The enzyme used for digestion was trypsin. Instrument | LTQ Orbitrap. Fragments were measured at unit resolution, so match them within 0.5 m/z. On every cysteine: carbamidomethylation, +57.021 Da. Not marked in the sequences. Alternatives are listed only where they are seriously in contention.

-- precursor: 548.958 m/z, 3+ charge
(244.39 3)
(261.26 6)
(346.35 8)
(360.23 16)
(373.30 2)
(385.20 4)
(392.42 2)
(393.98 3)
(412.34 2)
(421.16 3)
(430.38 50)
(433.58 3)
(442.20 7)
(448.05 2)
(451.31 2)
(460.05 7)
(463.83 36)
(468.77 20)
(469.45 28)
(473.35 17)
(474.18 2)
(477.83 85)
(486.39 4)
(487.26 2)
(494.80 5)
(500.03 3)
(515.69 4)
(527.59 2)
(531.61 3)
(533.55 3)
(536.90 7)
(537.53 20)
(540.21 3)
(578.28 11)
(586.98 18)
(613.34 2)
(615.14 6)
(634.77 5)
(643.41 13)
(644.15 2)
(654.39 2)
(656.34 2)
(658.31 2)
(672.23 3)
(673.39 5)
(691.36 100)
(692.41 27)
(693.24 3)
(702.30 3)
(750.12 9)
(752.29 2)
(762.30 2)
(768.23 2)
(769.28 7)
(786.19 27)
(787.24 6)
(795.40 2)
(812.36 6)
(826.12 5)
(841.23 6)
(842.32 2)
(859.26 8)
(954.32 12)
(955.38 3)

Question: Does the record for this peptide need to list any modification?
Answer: The answer is no.

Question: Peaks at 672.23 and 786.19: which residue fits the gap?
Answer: For a gap of 113.96, the match is asparagine (N), with residue mass 114.04.

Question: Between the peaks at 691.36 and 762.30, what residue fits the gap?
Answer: The peaks are 70.94 apart, matching alanine (A) with residue mass 71.04.

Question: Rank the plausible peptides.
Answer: IKDEEGNPAFALVNK
Est. probability: 0.99

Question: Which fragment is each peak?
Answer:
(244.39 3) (none)
(261.26 6) (y2)
(346.35 8) (none)
(360.23 16) (y3)
(373.30 2) (none)
(385.20 4) (none)
(392.42 2) (none)
(393.98 3) (none)
(412.34 2) (none)
(421.16 3) (none)
(430.38 50) (y8(2+))
(433.58 3) (none)
(442.20 7) (b8(2+))
(448.05 2) (none)
(451.31 2) (none)
(460.05 7) (none)
(463.83 36) (none)
(468.77 20) (b9-H2O(2+))
(469.45 28) (none)
(473.35 17) (y4)
(474.18 2) (y4 M+1)
(477.83 85) (b9(2+))
(486.39 4) (b4)
(487.26 2) (none)
(494.80 5) (none)
(500.03 3) (none)
(515.69 4) (none)
(527.59 2) (none)
(531.61 3) (none)
(533.55 3) (none)
(536.90 7) (none)
(537.53 20) (none)
(540.21 3) (none)
(578.28 11) (none)
(586.98 18) (b11(2+))
(613.34 2) (none)
(615.14 6) (b5)
(634.77 5) (none)
(643.41 13) (b12(2+))
(644.15 2) (none)
(654.39 2) (none)
(656.34 2) (none)
(658.31 2) (none)
(672.23 3) (b6)
(673.39 5) (y6-H2O)
(691.36 100) (y6)
(692.41 27) (y6 M+1)
(693.24 3) (none)
(702.30 3) (y13(2+))
(750.12 9) (b14(2+))
(752.29 2) (none)
(762.30 2) (y7)
(768.23 2) (none)
(769.28 7) (none)
(786.19 27) (b7)
(787.24 6) (b7 M+1)
(795.40 2) (none)
(812.36 6) (none)
(826.12 5) (none)
(841.23 6) (none)
(842.32 2) (none)
(859.26 8) (y8)
(954.32 12) (b9)
(955.38 3) (b9 M+1)

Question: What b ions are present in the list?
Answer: b4, b5, b6, b7, b8, b9, b11, b12 and b14.

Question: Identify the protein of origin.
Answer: Ricin B-like lectin R40C1 (R40C1, Q10M12), residues 74 to 88 (shared; other genes: 2).

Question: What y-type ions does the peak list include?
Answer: y2, y3, y4, y6, y7, y8 and y13.